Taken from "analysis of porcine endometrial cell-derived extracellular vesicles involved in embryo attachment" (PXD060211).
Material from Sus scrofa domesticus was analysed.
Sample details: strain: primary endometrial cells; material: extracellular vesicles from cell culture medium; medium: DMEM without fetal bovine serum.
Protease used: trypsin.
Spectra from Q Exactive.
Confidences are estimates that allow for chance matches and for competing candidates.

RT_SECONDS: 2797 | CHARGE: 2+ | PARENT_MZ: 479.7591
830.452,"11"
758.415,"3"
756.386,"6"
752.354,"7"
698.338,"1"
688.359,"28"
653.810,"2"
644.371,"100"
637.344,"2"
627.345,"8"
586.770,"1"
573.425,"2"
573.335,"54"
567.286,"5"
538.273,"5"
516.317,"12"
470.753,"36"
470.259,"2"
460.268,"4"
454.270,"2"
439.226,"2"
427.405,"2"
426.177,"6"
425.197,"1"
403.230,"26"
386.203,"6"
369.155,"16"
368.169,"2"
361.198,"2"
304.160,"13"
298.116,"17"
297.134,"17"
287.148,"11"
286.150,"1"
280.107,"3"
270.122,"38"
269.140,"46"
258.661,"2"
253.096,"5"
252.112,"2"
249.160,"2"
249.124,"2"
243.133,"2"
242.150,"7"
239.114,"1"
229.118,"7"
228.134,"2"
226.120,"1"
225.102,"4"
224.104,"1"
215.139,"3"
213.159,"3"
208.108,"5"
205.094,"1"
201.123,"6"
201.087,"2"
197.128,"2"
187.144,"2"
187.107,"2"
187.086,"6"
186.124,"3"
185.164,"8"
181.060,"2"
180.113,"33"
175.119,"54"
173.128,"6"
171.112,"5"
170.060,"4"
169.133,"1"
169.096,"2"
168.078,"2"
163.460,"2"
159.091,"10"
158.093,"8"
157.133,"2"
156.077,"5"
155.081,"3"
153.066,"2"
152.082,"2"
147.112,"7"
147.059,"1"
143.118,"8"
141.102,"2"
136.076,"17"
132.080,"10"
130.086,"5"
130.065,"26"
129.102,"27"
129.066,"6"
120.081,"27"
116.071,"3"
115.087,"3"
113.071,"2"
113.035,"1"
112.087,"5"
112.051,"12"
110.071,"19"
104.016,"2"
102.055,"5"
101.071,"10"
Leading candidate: QWAGLVER, 99%
Modifications: none | Monoisotopic mass: 957.5032 Da | Precursor mass error: +0.5 ppm | Bond coverage: 7 of 7 | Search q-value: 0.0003 | Precursor neutral mass: 957.504 Da
Fragment matches:
175.119 y1
304.160 y2
403.230 y3
516.317 y4
258.661 y4²⁺
573.335 y5
644.371 y6
830.452 y7
158.093 y1-NH3
286.150 y2-H2O
386.203 y3-NH3
627.345 y6-NH3
297.134 b2-H2O
298.116 b2-NH3
368.169 b3-H2O
369.155 b3-NH3
425.197 b4-H2O
426.177 b4-NH3
538.273 b5-H2O
637.344 b6-H2O
101.071 a1
287.148 a2
470.753 parent-H2O²⁺
129.066 internal AG
143.118 internal GL-CO
171.112 internal GL
185.164 internal LV-CO
201.123 internal VE-CO
213.159 internal LV
229.118 internal VE
242.150 internal AGL
102.055 immonium E
112.087 immonium R-NH3
159.091 immonium W